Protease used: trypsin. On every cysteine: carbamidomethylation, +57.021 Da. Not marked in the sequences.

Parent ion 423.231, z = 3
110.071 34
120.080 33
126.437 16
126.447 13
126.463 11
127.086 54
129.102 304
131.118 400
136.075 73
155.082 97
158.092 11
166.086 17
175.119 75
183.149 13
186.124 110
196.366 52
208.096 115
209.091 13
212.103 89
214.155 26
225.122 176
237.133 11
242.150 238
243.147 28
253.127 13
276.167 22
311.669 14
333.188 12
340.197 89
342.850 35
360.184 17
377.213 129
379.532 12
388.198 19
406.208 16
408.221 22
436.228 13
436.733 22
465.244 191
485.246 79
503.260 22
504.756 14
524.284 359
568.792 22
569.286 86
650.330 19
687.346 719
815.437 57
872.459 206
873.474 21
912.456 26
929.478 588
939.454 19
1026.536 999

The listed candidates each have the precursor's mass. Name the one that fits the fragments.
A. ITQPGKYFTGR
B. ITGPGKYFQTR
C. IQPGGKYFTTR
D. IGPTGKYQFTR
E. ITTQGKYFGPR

Result: C, IQPGGKYFTTR. Number of matched b and y ions: 2 for A, 2 for B, 13 for C, 2 for D and 1 for E.

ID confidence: secure
Peak assignments:
- imm(F), 120.080
- int(PG-CO), 127.086
- imm(Y), 136.075
- int(PG), 155.082
- y1-NH3, 158.092
- y1, 175.119
- int(GK), 186.124
- int(PGG), 212.103
- a2, 214.155
- b2-NH3, 225.122
- b2, 242.150
- int(GGK), 243.147
- y2, 276.167
- int(PGGK), 340.197
- y9+++, 342.850
- y3-NH3, 360.184
- y3, 377.213
- int(GGKY), 406.208
- y6++, 408.221
- y7++, 436.733
- y8++, 465.244
- int(PGGKY), 503.260
- y4, 524.284
- y10-H2O++, 568.792
- y10-NH3++, 569.286
- int(PGGKYF), 650.330
- y5, 687.346
- y6, 815.437
- y7, 872.459
- y8-NH3, 912.456
- y8, 929.478
- y9, 1026.536